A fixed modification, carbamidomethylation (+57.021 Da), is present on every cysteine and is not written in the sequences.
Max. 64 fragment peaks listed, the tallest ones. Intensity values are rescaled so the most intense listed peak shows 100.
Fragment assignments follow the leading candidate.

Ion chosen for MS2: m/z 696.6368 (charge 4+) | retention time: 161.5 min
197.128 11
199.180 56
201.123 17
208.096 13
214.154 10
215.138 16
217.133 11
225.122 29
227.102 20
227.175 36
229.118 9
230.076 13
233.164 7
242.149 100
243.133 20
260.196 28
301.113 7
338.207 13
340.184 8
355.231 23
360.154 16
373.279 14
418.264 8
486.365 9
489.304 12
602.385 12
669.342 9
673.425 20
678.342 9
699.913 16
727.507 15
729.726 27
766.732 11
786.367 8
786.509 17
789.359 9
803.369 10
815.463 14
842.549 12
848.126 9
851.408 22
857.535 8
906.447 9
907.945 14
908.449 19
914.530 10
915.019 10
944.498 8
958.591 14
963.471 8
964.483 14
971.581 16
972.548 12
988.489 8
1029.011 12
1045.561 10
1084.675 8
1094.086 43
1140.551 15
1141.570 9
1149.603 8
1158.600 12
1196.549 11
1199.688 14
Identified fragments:
m/z 242.149: b2
m/z 199.180: LL-CO internal
m/z 1094.086: y18 2+
m/z 227.175: LL internal
m/z 225.122: b2-NH3
m/z 260.196: y2
m/z 729.726: y18 3+
m/z 355.231: b3
m/z 227.102: EP internal
m/z 243.133: LE internal
m/z 201.123: DL-CO internal
m/z 215.138: LE-CO internal
m/z 971.581: y8
m/z 360.154: PFD internal
m/z 699.913: y12 2+
m/z 727.507: y6
m/z 373.279: y3
m/z 1199.688: y10
m/z 338.207: b3-NH3
m/z 842.549: y7
m/z 1029.011: b17 2+
m/z 1158.600: y19 2+
m/z 766.732: b19 3+
m/z 214.154: a2
m/z 914.530: y15 2+
m/z 1045.561: y17 2+
m/z 848.126: y21 3+
m/z 789.359: PFDKWD internal
m/z 486.365: y4
m/z 229.118: DL internal
m/z 1084.675: y9
m/z 340.184: LEP internal
m/z 1149.603: b19 2+
Candidate: LQLLEPFDKWDGK(me)DLEDLQILIK (prob. 80%) / LQLLEPFDK(me)WDGKDLEDLQILIK (prob. 5%)
The peaks do not settle the modification site.
From protein: Aconitate hydratase, mitochondrial (Aco2, Q99KI0) | Location: 565-587 | Organism: Mus musculus | Precursor neutral mass: 2782.518 Da

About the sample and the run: The biological source of the sample is Mus musculus. The sample: treatment: proximity labeling with Lamp1 bait. enzyme=trypsin. Acquired on Q Exactive with HCD.